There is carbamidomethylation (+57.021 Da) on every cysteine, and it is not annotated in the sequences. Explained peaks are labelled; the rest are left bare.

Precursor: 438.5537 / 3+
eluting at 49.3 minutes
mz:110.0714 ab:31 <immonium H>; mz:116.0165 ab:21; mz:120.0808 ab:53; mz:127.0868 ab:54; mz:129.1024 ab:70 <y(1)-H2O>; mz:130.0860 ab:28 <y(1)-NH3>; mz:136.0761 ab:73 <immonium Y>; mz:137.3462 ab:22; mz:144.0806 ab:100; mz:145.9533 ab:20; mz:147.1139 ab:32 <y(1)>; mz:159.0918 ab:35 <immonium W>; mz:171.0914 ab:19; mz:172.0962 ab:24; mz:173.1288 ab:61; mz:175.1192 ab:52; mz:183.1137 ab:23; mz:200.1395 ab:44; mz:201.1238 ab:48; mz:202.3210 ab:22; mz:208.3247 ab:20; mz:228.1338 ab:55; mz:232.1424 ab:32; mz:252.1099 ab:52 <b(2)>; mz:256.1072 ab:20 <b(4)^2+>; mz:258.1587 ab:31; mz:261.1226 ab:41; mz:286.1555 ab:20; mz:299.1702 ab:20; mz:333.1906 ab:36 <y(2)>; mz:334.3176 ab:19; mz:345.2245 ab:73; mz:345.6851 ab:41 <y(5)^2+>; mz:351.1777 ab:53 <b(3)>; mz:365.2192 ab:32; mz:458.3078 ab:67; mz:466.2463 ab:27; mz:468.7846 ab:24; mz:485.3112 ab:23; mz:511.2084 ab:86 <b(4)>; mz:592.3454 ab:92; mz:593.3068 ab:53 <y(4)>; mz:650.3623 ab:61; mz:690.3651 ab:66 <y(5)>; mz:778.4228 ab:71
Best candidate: NHVCIPPYWK (prob. 99%)
Mods: only the fixed ones; Chemical formula: C62H88N16O14S; Theoretical neutral mass: 1312.6387 Da; Mass error: +0.5 ppm; Bonds covered: 7 of 9; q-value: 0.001; Protein: Low-density lipoprotein receptor-related protein 2 (LRP2, P98164); Protein positions: 3851-3860; Neutral mass: 1312.639 Da

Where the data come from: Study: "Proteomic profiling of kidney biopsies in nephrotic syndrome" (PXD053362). The sample was taken from Homo sapiens. Recorded for this sample: material: laser-microdissected kidney biopsy tissue (FFPE); clinical group: idiopathic nephrotic syndrome. Peptides were produced with trypsin as the protease. Note that the data were acquired on Orbitrap Exploris 480 with HCD fragmentation.